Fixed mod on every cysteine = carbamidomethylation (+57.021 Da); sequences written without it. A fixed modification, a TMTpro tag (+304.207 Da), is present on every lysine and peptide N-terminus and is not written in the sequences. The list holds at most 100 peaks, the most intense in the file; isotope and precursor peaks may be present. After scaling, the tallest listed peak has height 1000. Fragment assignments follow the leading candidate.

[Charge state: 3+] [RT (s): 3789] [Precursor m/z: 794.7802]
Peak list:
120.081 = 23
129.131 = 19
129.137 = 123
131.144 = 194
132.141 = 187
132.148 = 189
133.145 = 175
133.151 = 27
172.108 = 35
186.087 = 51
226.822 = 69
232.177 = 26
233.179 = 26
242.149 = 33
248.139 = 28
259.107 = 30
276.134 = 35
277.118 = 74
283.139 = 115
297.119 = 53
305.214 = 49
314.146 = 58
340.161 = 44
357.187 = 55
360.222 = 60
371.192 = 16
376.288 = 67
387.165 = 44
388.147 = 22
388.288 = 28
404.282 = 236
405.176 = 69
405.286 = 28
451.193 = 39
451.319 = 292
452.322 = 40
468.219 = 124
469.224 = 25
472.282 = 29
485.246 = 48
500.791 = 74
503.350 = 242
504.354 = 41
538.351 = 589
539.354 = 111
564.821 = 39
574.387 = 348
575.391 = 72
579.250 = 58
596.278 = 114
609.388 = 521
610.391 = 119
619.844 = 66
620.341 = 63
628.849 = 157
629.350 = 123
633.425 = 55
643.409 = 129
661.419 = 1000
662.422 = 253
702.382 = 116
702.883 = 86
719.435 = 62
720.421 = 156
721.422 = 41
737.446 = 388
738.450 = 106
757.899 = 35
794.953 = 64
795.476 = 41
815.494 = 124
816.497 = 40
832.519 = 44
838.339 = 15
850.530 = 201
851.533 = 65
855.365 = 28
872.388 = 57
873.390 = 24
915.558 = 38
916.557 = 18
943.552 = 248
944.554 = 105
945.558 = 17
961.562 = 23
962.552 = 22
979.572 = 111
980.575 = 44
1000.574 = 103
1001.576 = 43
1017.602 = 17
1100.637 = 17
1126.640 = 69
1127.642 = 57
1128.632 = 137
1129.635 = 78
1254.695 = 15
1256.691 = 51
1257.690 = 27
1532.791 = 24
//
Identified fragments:
* 661.419 = b4
* 538.351 = y2
* 609.388 = y3
* 737.446 = y4
* 574.387 = b3
* 451.319 = y1
* 662.422 = b4+i
* 943.552 = b7
* 503.350 = b2
* 404.282 = b1
* 850.530 = y5
* 131.144 = reporter ion
* 132.148 = reporter ion
* 132.141 = reporter ion
* 133.145 = reporter ion
* 720.421 = y4-NH3
* 1128.632 = b9
* 643.409 = b4-H2O
* 815.494 = b6
* 468.219 = internal-PGQGQ
* 129.137 = reporter ion
* 610.391 = y3+i
* 283.139 = internal-PGQ
* 596.278 = internal-PGQGQQ
* 539.354 = y2+i
* 979.572 = y6
* 738.450 = y4+i
* 944.554 = b7+i
* 1000.574 = b8
* 1129.635 = b9+i
* 277.118 = internal-FE
* 575.391 = b3+i
* 405.176 = internal-QFE
* 1126.640 = y7
* 376.288 = a1
* 851.533 = y5+i
* 719.435 = y4-H2O
* 360.222 = y4-H2O^2
* 314.146 = internal-QGQ
* 1127.642 = y7+i
* 633.425 = a4
* 186.087 = internal-GQ
* 1256.691 = b10
* 305.214 = cleaved tag
* 387.165 = internal-QFE-H2O
* 980.575 = y6+i
* 340.161 = internal-PGQG
* 832.519 = y5-H2O
* 1001.576 = b8+i
* 504.354 = b2+i
* 721.422 = y4-NH3+i
* 452.322 = y1+i
* 816.497 = b6+i
* 915.558 = a7
* 276.134 = internal-QF
* 242.149 = internal-IQ
* 259.107 = internal-FE-H2O
* 405.286 = b1+i
* 248.139 = internal-QF-CO
* 1257.690 = b10+i
* 133.151 = reporter ion
* 469.224 = internal-PGQGQ+i
* 1532.791 = b12
* 120.081 = immonium F
* 961.562 = y6-H2O
* 962.552 = y6-NH3
* 129.131 = reporter ion
* 916.557 = a7+i
* 1100.637 = a9
* 945.558 = b7+2i
* 371.192 = internal-EIQ
* 1254.695 = y8
ID: VVASPGQGQQFEIQASK
How sure: secure, 99%
Error: -0.5 ppm
Cleavages seen: 15 of 16
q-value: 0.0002
Residues the ladder does not order: P5-G6

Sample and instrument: Proteins were digested with trypsin. Spectrometer: Orbitrap Fusion Lumos.